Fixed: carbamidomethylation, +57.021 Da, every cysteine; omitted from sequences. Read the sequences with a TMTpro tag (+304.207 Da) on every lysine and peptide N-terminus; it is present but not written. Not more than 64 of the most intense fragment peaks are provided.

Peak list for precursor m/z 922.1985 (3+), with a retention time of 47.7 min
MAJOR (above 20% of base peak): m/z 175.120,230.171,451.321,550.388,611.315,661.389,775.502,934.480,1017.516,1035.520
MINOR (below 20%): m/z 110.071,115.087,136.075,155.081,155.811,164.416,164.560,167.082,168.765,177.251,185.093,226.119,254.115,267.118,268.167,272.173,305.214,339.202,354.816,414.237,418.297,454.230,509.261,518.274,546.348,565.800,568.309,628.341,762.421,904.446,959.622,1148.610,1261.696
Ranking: {"IQDTGDTILSSPSSVALPQVK": 0.99}
Elemental formula: C109[13C]14H208N26[15N]4O40; Mass error: +8.0 ppm; Matched intensity: 55%; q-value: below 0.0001; Source protein: Glucocorticoid receptor (Nr3c1, P06537); Observed mass: 2763.574 Da; Order not fixed by the main ion series: G5-D6, S10-V15, A16-L17, P18-Q19
Interpreted peaks:
y1	451.321
y2	550.388
y4	775.502
y6	959.622
b1	418.297
b2	546.348
b3	661.389
b4	762.421
b6	934.480
b7	1035.520
b8	1148.610
b9	1261.696
b7-H2O	1017.516
internal SP-H2O	167.082
internal SP	185.093
internal PQ	226.119
internal LPQ	339.202
tag ion	305.214

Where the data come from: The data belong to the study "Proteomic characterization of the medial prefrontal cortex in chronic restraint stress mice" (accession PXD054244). Sample species: Mus musculus. Conditions of this sample: material: medial prefrontal cortex. Protein cleavage by trypsin. Instrument: Orbitrap Fusion Lumos.